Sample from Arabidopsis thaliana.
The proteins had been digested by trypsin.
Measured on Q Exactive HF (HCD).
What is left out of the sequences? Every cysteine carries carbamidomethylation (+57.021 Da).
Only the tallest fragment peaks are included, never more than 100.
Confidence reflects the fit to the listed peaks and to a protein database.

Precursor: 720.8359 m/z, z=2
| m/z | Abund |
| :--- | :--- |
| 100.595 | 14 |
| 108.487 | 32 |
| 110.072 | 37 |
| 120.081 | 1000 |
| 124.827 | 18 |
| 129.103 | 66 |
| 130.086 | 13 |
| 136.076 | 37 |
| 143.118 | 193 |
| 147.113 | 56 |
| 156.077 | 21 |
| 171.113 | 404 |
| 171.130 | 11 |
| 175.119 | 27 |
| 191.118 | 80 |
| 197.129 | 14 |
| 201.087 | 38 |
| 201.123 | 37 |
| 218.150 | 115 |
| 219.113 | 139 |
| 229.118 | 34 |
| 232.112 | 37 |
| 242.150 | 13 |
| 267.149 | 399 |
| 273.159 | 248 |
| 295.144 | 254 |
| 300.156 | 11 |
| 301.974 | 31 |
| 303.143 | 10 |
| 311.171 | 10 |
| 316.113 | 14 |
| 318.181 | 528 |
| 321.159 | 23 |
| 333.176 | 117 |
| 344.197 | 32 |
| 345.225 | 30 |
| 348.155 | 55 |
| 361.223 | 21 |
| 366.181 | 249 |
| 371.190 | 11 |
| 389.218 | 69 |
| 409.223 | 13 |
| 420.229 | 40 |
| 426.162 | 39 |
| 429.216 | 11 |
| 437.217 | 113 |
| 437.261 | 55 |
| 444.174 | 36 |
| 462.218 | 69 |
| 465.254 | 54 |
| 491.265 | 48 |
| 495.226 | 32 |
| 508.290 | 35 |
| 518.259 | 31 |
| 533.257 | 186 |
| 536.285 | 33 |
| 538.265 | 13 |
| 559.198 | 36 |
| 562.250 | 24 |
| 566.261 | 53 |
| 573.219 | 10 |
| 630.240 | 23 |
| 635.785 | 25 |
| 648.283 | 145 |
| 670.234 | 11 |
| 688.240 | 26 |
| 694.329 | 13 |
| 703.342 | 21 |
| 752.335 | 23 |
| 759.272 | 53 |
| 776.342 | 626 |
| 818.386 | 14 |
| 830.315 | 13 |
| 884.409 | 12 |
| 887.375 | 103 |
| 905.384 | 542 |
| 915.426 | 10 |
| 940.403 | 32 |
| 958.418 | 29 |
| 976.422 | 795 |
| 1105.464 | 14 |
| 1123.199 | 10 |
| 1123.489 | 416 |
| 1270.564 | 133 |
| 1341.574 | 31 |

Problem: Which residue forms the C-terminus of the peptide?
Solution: It is lysine (K).

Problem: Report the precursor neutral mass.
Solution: 1439.657 Da = 2 × (m/z − 1.00728).

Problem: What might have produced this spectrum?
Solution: VAFFAEGADAEDAK
Confidence in the match: secure

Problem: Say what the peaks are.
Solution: 147.113 -> y1 | 218.150 -> y2 | 333.176 -> y3 | 462.218 -> y4 | 533.257 -> y5 | 648.283 -> y6 | 776.342 -> y8 | 905.384 -> y9 | 976.422 -> y10 | 1123.489 -> y11 | 562.250 -> y11^2+ | 1270.564 -> y12 | 635.785 -> y12^2+ | 171.113 -> b2 | 318.181 -> b3 | 465.254 -> b4 | 536.285 -> b5 | 129.103 -> y1-H2O | 130.086 -> y1-NH3 | 201.123 -> y2-NH3 | 887.375 -> y9-H2O | 958.418 -> y10-H2O | 143.118 -> a2 | 508.290 -> a5 | 191.118 -> int AF-CO | 201.087 -> int AE | 219.113 -> int AF | 267.149 -> int FF-CO | 295.144 -> int FF | 316.113 -> int DAE | 348.155 -> int FAE | 366.181 -> int AFF | 437.217 -> int AFFA | 495.226 -> int FFAE | 120.081 -> imm. F

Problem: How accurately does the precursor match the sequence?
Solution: Calculation gives m/z 720.8357, hence an error of +0.3 ppm.